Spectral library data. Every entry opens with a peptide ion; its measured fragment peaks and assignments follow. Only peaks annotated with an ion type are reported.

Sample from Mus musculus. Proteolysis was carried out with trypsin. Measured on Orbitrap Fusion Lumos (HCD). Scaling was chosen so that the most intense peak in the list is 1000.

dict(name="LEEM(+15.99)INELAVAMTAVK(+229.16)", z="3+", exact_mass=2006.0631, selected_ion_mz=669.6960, ms2=[(143.1180, 86, "AV-CO internal"), (155.0815, 69, "TA-H2O internal"), (171.1129, 94, "AV internal"), (173.0921, 65, "TA internal"), (215.1392, 89, "a2"), (230.1702, 325, "cleaved tag"), (243.1339, 89, "b2"), (244.0928, 75, "NE internal"), (357.1770, 71, "INE internal"), (376.2759, 1000, "y1"), (475.3443, 909, "y2"), (519.2123, 115, "b4"), (546.3814, 562, "y3"), (647.4290, 450, "y4"), (760.4589, 64, "y5-H2O"), (778.4688, 214, "y5"), (831.4956, 94, "y6-H2O"), (849.5051, 118, "y6"), (858.3564, 70, "b7-NH3"), (875.3801, 378, "b7"), (988.4659, 69, "b8"), (1059.5004, 168, "b9")])
Conf.: 99%

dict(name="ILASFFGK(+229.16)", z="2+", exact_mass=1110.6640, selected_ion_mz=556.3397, ms2=[(120.0807, 248, "immonium F"), (157.1334, 27, "LA-CO internal"), (159.0763, 28, "AS internal"), (185.1283, 46, "LA internal"), (199.1804, 560, "a2"), (207.1127, 101, "SF-CO internal"), (227.1753, 420, "b2"), (230.1700, 209, "cleaved tag"), (235.1076, 42, "SF internal"), (254.1499, 67, "LAS-H2O internal"), (272.1605, 44, "LAS internal"), (288.1343, 104, "ASF-H2O internal"), (298.2126, 72, "b3"), (306.1449, 21, "ASF internal"), (367.2341, 27, "b4-H2O"), (376.2758, 185, "y1"), (382.1761, 20, "SFF internal"), (433.2972, 894, "y2"), (580.3657, 1000, "y3"), (727.4338, 366, "y4"), (796.4551, 31, "y5-H2O"), (814.4656, 443, "y5"), (867.4916, 50, "y6-H2O"), (885.5024, 498, "y6"), (998.5864, 35, "y7")])
Conf.: 99%

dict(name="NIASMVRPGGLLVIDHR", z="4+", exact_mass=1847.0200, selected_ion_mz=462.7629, ms2=[(175.1190, 227, "y1"), (200.1395, 455, "a2"), (228.1343, 53, "b2"), (294.1675, 71, "y2-H2O"), (295.1516, 49, "y2-NH3"), (312.1782, 1000, "y2"), (427.2052, 105, "y3"), (540.2894, 173, "y4"), (639.3575, 149, "y5"), (752.4415, 47, "y6"), (841.4711, 175, "a8"), (869.4662, 122, "b8"), (1076.6207, 33, "y10")])
Conf.: 99%